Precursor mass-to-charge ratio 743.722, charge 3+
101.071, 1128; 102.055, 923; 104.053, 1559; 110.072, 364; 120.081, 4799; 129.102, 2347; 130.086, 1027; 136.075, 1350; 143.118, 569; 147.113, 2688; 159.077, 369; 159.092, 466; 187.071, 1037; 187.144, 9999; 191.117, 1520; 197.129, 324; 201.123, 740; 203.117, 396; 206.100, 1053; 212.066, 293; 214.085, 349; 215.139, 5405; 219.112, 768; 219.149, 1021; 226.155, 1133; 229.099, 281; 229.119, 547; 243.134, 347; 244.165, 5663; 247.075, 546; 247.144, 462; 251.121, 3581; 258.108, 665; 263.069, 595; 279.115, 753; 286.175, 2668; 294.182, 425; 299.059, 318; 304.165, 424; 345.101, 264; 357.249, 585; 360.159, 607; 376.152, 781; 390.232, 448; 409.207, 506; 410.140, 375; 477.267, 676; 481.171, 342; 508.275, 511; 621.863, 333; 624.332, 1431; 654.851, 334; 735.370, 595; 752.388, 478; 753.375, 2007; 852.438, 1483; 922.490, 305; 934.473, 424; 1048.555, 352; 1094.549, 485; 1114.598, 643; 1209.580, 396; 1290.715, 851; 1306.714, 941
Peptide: TLAFMDIMPM(ox)AEGHVLVIPK (prob. 0.60); else TLAFMDIM(ox)PMAEGHVLVIPK (prob. 0.15); else TLAFM(ox)DIMPMAEGHVLVIPK (prob. 0.10)
The peaks do not settle the modification site.
Precursor neutral mass: 2228.144 Da
Matched peaks under the best match: Imm-E at 102.055, Imm-M at 104.053, Imm-H at 110.072, Imm-F at 120.081, y1-H2O at 129.102, y1-NH3 at 130.086, y1 at 147.113, internal EG-CO at 159.077, internal EG at 187.071, a2 at 187.144, internal AF-CO at 191.117, b2-H2O at 197.129, internal DI-CO at 201.123, b2 at 215.139, internal AF at 219.112, y2-H2O at 226.155, internal MP at 229.099, internal DI at 229.119, y2 at 244.165, internal MD at 247.075, internal FM-CO at 251.121, internal AEG at 258.108, internal FM at 279.115, b3 at 286.175, y3 at 357.249, internal MDI at 360.159, y12 at 1306.714

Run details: The protease used was trypsin. The spectra were recorded on Q Exactive. Multiply charged fragments may be listed at their singly charged m/z, since the data were charge-deconvoluted.